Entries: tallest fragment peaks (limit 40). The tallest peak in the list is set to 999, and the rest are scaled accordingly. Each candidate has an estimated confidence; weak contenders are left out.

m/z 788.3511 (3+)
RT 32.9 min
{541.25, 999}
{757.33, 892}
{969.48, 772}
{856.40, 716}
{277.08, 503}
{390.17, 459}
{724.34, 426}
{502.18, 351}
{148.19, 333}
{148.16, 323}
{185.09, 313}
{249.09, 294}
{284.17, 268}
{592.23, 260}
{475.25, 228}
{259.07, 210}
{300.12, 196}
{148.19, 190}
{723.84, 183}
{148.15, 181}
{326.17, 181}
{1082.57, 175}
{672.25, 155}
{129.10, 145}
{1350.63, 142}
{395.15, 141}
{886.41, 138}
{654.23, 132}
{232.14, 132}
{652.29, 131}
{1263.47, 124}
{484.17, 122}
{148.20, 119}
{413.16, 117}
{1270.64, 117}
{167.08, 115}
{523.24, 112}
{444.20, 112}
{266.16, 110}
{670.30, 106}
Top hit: M[Oxidation]ELSDPSDSDSTILVSEPC[Carbamidomethyl]HK [firm, 99%]
PTMs: oxidation on M1 and carbamidomethylation on C19 | Molecular formula: C96H155N25O40S2 | Calculated mass: 2362.0305 Da | Precursor neutral mass: 2362.031 Da
Peaks accounted for:
- 129.10: y1-H2O
- 167.08: int PS-H2O
- 185.09: int PS
- 249.09: a2
- 259.07: b2-H2O
- 266.16: y2-H2O
- 277.08: b2
- 284.17: y2
- 300.12: int SDP
- 326.17: b3-CH4SO
- 390.17: b3
- 395.15: int PC[Carbamidomethyl]H
- 444.20: y3
- 502.18: int PSDSD
- 523.24: y4-H2O
- 541.25: y4
- 592.23: b5
- 652.29: y5-H2O
- 670.30: y5
- 757.33: y6
- 856.40: y7
- 886.41: y16++
- 969.48: y8
- 1082.57: y9
- 1263.47: b12-H2O
- 1270.64: y11

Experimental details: Proteolysis was carried out with trypsin. The instrument used was Orbitrap Fusion.